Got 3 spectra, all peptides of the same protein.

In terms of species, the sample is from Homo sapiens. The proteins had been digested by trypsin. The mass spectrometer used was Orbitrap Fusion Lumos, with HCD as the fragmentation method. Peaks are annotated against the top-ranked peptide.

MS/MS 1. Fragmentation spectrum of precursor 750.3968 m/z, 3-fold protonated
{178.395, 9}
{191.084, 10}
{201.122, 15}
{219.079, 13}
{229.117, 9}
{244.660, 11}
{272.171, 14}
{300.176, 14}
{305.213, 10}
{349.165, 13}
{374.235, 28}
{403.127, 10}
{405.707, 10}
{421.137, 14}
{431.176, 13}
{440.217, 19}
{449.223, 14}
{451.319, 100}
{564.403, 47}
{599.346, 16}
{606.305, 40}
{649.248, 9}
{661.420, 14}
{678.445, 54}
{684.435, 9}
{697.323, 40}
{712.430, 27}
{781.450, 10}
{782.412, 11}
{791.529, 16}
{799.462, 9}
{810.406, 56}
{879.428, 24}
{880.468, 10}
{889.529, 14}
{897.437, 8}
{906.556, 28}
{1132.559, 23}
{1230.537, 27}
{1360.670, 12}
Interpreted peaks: {"int SM-CO": 191.084, "int IS": 201.122, "int SM": 219.079, "int DI": 229.117, "whole tag": 305.213, "int SMSD": 421.137, "int SDID": 431.176, "y1": 451.319, "y2": 564.403, "b3-H3PO4": 599.346, "y3-NH3": 661.420, "y3": 678.445, "b3": 697.323, "b4-H3PO4": 712.430, "a4": 782.412, "y4": 791.529, "b5-H3PO4": 799.462, "b4": 810.406, "b5-H2O": 879.428, "y5-NH3": 889.529, "b5": 897.437, "y5": 906.556, "b8-H3PO4": 1132.559, "b8": 1230.537, "b10-H3PO4": 1360.670}
Rank 1: (tmtpro)-S(ph)PQISMSDIDLNLK(tmtpro) - 0.99

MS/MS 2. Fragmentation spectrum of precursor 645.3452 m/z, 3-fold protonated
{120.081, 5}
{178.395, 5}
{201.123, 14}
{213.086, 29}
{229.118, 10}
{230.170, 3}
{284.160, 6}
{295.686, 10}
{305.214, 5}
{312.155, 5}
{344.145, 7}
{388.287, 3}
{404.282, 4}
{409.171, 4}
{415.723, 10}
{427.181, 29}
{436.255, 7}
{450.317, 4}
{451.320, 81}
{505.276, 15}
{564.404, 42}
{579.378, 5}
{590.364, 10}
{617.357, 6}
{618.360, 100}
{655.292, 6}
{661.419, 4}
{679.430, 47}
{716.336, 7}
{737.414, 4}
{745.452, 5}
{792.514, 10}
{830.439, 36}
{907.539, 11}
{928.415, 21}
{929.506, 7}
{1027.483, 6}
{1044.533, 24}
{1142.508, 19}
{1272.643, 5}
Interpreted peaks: {"int DL-CO": 201.123, "int PD": 213.086, "int DL": 229.118, "whole tag": 305.214, "int PDV": 312.155, "int DLD": 344.145, "int PDVD": 427.181, "b1": 436.255, "y1": 451.320, "b2-H3PO4": 505.276, "y2": 564.404, "b3-H3PO4": 618.360, "int PDVDLD": 655.292, "y3-H2O": 661.419, "y3": 679.430, "b3": 716.336, "y4": 792.514, "b5-H3PO4": 830.439, "y5": 907.539, "b5": 928.415, "b6-H3PO4": 929.506, "b6": 1027.483, "b7-H3PO4": 1044.533, "b7": 1142.508, "b9-H3PO4": 1272.643}
Rank 1: (tmtpro)-MS(ph)LPDVDLDLK(tmtpro) - 0.99

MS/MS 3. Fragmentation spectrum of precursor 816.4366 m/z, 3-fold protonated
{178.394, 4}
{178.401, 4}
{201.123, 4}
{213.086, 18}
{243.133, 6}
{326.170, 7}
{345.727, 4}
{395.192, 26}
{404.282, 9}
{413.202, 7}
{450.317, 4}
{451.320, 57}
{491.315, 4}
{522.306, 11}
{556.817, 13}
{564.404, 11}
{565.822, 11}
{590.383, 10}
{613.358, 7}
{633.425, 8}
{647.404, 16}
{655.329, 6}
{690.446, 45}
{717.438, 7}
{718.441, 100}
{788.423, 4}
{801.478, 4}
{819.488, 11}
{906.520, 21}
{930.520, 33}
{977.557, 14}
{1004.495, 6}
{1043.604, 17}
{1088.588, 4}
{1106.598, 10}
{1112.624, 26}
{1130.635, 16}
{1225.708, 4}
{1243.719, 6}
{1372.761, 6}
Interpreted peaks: {"int LS": 201.123, "int PD": 213.086, "int LE": 243.133, "int PDL": 326.170, "y4-H3PO4^2": 345.727, "b1": 404.282, "int PDLS": 413.202, "y1": 451.320, "b2": 491.315, "y2": 564.404, "b3": 590.383, "y3-H3PO4": 633.425, "b4": 647.404, "int PDLSLE": 655.329, "y4-H3PO4": 690.446, "b5": 718.441, "y4": 788.423, "y5-H3PO4": 819.488, "y6-H3PO4": 906.520, "b7": 930.520, "y7-H3PO4": 977.557, "y6": 1004.495, "b8": 1043.604, "y8-H3PO4": 1106.598, "b9-H2O": 1112.624, "b9": 1130.635, "b10-H2O": 1225.708, "b10": 1243.719, "b11": 1372.761}
Rank 1: (tmtpro)-VSVGAPDLSLEASEGS(ph)IK(tmtpro) - 0.99

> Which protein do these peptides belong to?
Neuroblast differentiation-associated protein AHNAK (AHNAK, Q09666).